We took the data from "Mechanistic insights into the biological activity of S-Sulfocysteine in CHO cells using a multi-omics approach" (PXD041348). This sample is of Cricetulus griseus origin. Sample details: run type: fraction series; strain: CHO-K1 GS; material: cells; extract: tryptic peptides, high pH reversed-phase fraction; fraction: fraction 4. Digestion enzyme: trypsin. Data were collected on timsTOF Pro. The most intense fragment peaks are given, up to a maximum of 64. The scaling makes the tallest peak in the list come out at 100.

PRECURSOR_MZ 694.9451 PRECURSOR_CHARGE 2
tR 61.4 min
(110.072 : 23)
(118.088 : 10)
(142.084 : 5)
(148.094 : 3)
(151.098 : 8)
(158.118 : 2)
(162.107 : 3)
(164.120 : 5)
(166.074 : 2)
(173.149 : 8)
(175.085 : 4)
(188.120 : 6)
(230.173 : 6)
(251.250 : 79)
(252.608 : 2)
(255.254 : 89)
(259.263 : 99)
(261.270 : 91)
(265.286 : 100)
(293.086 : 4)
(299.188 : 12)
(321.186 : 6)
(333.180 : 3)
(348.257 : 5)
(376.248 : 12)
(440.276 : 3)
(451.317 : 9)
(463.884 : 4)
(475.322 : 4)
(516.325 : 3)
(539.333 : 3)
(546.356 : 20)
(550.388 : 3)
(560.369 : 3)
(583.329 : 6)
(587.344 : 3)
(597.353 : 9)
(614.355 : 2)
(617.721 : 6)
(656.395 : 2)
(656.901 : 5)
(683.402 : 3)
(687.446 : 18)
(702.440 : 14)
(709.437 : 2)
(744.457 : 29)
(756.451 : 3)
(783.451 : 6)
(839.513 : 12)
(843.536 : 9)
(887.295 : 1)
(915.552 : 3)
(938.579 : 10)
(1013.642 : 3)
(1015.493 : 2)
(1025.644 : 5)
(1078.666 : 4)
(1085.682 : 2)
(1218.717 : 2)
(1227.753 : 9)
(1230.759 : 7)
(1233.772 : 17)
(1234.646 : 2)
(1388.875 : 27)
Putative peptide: [TMTpro]-AVAVGHVK[TMTpro]
Conf.: 0.99
PTMs: a TMTpro tag on the N-terminus and a TMTpro tag on K8
Molecular formula: C51[13C]14H111N13[15N]4O15
Theoretical neutral mass: 1387.8797 Da
Precursor mass error: -2.9 ppm
Bond coverage: 7 of 7
Peptide ends: one end was not made by the enzyme
Residues the ladder does not order: none
Annotated peaks: 110.072 -> imm H, 348.257 -> a1+, 376.248 -> b1+, 451.317 -> y1+, 475.322 -> b2+, 546.356 -> b3+, 550.388 -> y2+, 687.446 -> y3+, 702.440 -> b5+, 744.457 -> y4+, 839.513 -> b6+, 843.536 -> y5+, 938.579 -> b7+, 1013.642 -> y7+